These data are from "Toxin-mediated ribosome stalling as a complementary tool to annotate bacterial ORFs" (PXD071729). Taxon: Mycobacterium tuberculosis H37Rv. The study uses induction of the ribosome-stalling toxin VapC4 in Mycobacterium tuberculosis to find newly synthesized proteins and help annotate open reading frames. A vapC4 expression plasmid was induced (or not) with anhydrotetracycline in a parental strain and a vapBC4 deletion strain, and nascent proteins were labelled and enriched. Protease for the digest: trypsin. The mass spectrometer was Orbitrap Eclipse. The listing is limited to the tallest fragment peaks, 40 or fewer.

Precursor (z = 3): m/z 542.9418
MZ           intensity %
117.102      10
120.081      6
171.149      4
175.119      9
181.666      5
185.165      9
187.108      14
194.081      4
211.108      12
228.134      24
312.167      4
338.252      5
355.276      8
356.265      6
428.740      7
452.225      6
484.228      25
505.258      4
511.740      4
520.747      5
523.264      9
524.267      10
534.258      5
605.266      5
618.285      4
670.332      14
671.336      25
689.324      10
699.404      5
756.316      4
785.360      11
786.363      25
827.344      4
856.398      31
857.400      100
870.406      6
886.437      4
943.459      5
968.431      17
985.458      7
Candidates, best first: {"GTVPSEIGPALDNSNR": "very likely, 90%"}
Modifications: none | Chemical formula: C67H111N21O26 | Calculated monoisotopic mass: 1625.8009 Da | Matched intensity: 5% | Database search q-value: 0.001 | Protein match: Mce-family protein Mce1F (mce1F, L0T2W6) | Location: 130-145 | Observed mass: 1625.804 Da
Peak identities: 175.119 = y1+, 605.266 = y5+, 886.437 = y8+, 943.459 = y9+
Apparently also in the isolation window: VQADFANYR/2 at m/z 542.27, with 228.134 = b2+, 452.225 = y3+, 523.264 = y4+, 670.332 = y5+, 785.360 = y6+, 856.398 = y7+